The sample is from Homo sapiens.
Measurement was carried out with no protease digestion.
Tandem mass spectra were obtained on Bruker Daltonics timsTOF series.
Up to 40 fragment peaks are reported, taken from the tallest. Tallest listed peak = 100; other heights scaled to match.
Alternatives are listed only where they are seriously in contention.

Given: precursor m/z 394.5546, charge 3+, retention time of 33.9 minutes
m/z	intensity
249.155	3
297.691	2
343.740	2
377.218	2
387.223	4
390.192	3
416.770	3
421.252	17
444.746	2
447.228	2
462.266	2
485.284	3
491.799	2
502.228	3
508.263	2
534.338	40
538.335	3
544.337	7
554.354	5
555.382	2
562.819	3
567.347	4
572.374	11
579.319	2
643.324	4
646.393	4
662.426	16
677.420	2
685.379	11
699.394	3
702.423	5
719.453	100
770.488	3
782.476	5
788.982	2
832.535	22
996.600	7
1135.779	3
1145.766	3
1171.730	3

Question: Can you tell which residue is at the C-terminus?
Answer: F, phenylalanine.

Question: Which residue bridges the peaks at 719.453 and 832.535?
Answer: The gap comes to 113.082. The residue that fits is leucine or isoleucine (L/I), residue mass 113.084.

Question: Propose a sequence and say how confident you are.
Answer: GEYLGKLVRF (prob. 99%)

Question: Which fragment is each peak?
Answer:
m/z 416.770: y_7++
m/z 421.252: y_3+
m/z 462.266: YLGK internal
m/z 502.228: b_5-H2O+
m/z 534.338: y_4+
m/z 562.819: y_9++
m/z 662.426: y_5+
m/z 702.423: y_6-NH3+
m/z 719.453: y_6+
m/z 832.535: y_7+

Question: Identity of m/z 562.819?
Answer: The ion at m/z 562.819 is y_9++, corresponding to the last 9 residues (EYLGKLVRF), charge 2+.

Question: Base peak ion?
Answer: The peak at m/z 719.453 comes from y_6+, that is, the last 6 residues (GKLVRF), charge 1+.